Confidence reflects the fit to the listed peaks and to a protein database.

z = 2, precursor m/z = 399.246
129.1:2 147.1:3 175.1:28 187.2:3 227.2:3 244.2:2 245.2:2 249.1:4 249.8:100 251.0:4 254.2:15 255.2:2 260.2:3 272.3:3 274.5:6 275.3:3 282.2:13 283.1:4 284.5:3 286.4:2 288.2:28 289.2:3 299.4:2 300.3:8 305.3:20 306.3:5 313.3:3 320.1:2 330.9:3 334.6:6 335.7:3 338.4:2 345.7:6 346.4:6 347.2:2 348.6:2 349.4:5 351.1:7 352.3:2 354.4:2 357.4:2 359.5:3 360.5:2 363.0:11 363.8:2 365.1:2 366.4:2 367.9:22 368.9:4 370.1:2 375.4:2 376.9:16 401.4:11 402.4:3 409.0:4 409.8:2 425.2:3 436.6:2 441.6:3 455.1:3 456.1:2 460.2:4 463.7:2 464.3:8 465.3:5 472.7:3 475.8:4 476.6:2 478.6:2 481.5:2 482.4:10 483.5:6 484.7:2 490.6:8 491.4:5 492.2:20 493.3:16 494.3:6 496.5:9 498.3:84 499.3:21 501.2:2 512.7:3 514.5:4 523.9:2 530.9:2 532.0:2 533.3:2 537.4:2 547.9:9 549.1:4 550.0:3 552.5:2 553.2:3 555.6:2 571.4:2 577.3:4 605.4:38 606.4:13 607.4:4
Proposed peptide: EGLLPLR 0.60
Fragment annotation: 175.1 y1, 288.2 y2, 498.3 y4, 249.8 y4^2, 282.2 b3-18, 492.2 b5-18, 605.4 b6-18, 499.3 y4 13C, 606.4 b6-18 13C

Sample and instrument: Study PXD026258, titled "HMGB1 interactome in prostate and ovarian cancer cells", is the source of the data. Sampled organism(s): Homo sapiens. Experimental condition: strain: PC-3; material: cancer cells; treatment: anti-THOC5 immunoprecipitation. The peptides come from proteins digested with trypsin. Tandem mass spectra were obtained on LTQ Orbitrap Velos by means of CID fragmentation. Fragment tolerance: 0.5 m/z.